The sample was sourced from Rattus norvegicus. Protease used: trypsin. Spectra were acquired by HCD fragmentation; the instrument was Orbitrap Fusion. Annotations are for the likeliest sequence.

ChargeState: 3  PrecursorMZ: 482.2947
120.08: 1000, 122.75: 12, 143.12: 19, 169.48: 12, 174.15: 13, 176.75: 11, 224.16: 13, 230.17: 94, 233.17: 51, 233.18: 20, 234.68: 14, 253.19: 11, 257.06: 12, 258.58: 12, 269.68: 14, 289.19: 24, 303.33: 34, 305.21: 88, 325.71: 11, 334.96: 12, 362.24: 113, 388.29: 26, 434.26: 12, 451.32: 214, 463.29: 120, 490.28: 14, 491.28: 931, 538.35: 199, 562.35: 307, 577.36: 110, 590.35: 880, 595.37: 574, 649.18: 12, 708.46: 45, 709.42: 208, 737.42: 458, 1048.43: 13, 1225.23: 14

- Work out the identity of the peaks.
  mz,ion
451.32,y1
538.35,y2
269.68,y2^2
595.37,y3
708.46,y4
362.24,b1
491.28,b2
590.35,b3
737.42,b4
577.36,y3-H2O
289.19,y3-H2O^2
463.29,a2
562.35,a3
709.42,a4
120.08,immonium F
305.21,cleaved tag

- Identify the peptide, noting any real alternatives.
  1. [+304.2071]-GEVFIGSK[+304.2071] | confident, 99%

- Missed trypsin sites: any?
  Missed cleavages: none.

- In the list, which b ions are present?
  b1, b2, b3 and b4.

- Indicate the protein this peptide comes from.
  ArfGAP with dual PH domains 1 (Adap1, A0A8I5ZRW6), residues 345 to 352; the same sequence is also encoded elsewhere (other genes: 2).

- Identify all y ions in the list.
  y1, y2, y3 and y4.